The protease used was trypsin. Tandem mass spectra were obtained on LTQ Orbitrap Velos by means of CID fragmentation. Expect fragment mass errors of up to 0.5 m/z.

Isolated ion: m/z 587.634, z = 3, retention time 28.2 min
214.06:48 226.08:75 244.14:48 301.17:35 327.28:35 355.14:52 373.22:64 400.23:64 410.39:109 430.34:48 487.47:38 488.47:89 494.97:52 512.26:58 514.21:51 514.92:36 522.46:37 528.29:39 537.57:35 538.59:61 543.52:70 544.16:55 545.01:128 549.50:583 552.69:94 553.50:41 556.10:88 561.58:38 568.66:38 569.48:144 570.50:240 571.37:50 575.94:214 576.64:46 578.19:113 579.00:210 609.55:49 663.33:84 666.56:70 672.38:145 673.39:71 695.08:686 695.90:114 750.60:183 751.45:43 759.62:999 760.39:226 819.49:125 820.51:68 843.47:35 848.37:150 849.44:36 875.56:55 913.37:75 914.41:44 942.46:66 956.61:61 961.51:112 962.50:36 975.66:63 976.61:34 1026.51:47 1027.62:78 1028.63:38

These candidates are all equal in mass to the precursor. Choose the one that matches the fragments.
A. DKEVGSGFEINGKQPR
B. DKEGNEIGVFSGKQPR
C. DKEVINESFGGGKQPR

Pick B, DKEGNEIGVFSGKQPR. b and y ions matched in the spectrum: 10 for A, 18 for B and 6 for C.

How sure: 0.99
Fragment annotation: 400.23 [y3]; 528.29 [y4]; 672.38 [y6]; 819.49 [y7]; 410.39 [y7++]; 975.66 [y9]; 488.47 [y9++]; 545.01 [y10++]; 609.55 [y11++]; 666.56 [y12++]; 695.08 [y13++]; 759.62 [y14++]; 549.50 [y15+++]; 244.14 [b2]; 373.22 [b3]; 430.34 [b4]; 544.16 [b5]; 843.47 [b8]; 942.46 [b9]; 750.60 [y14-H2O++]; 820.51 [y7 iso1]; 976.61 [y9 iso1]